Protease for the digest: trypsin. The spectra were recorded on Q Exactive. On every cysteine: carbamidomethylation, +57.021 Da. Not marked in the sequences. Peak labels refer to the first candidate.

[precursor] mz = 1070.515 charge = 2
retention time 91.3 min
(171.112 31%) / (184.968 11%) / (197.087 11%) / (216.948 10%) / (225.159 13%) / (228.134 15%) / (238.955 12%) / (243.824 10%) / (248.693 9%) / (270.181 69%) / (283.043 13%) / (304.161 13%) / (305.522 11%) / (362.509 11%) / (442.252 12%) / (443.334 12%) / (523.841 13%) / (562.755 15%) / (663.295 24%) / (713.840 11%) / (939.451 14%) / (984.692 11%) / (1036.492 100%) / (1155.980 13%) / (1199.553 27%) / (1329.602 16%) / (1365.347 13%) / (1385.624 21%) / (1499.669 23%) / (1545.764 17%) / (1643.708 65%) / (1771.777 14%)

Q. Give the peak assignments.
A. y2 (304.16), y5 (663.30), y7 (939.45), y8 (1036.49), y9 (1199.55), y11 (1385.62), y12 (1499.67), y14 (1643.71), y15 (1771.78), b2 (171.11), b3 (270.18), VQ internal (228.13)

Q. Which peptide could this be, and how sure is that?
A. GLVVQGSNGEYPYLTEEER
Posterior probability: 99%

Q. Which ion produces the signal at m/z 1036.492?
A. The ion observed at m/z 1036.492 is y8. It represents the last 8 residues (PYLTEEER), charge 1+.